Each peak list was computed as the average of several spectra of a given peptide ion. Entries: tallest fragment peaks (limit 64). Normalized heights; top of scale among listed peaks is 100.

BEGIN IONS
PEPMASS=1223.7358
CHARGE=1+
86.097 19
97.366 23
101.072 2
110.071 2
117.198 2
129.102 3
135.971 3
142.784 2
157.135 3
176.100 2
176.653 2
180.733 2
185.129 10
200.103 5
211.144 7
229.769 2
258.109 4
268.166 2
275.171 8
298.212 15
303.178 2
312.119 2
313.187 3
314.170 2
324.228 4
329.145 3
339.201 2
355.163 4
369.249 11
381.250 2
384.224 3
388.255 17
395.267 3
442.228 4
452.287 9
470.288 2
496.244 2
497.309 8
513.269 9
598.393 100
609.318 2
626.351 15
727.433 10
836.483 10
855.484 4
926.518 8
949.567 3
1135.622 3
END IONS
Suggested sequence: ALIAQEPLLGAK
Certainty: 99%
Elemental formula: C56H98N14O16
Theoretical neutral mass: 1222.7285 Da
Explained intensity: 80%
Bond coverage: 7 of 11
Protein match: Penicillin-binding protein activator LpoA (lpoA, P45464)
Position in protein: 157-168
Species: Escherichia coli
Assigned peaks: 598.393: y6; 86.097: L/I immonium; 388.255: y4; 298.212: b3; 626.351: b6; 369.249: b4; 836.483: b8; 185.129: b2; 727.433: y7; 452.287: internal-PLLGA; 497.309: b5; 926.518: y9; 275.171: y3; 211.144: internal-PL; 200.103: internal-AQ; 324.228: internal-PLL; 442.228: internal-IAQE; 855.484: y8; 355.163: internal-QEP; 258.109: internal-QE; 329.145: internal-AQE; 129.102: y1-H2O; 949.567: b9; 313.187: internal-IAQ; 157.135: a2; 609.318: b6-NH3; 381.250: internal-PLLG; 101.072: Q immonium

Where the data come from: Species sampled: Escherichia coli. Method used for fragmentation: HCD.